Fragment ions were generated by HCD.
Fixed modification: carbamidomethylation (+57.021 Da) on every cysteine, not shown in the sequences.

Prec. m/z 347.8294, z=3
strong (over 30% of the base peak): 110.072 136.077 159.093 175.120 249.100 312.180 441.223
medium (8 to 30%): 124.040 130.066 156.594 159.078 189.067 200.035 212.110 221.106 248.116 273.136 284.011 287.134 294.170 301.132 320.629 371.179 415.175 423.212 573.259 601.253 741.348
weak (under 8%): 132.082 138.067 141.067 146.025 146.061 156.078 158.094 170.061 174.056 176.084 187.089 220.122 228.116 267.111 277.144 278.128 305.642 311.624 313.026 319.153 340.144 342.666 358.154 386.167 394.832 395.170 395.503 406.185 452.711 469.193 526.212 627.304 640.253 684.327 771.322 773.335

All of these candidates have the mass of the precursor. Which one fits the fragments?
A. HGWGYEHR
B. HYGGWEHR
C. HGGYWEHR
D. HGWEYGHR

Best fit: B

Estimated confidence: very high, 99%
Annotated peaks: Imm-H (110.072), Imm-Y (136.077), y_2++ (156.594), y_1-NH3 (158.094), Imm-W (159.093), y_1 (175.120), y_3-H2O++ (212.110), internal-EH-H2O (249.100), internal-EH (267.111), a_2 (273.136), y_2-H2O (294.170), b_2 (301.132), y_4-NH3++ (305.642), y_2 (312.180), b_3-H2O (340.144), y_5++ (342.666), b_3 (358.154), y_6++ (371.179), b_4 (415.175), y_3-H2O (423.212), y_3 (441.223), y_7++ (452.711), a_5 (573.259), b_5 (601.253), y_4 (627.304), y_5 (684.327), y_6 (741.348)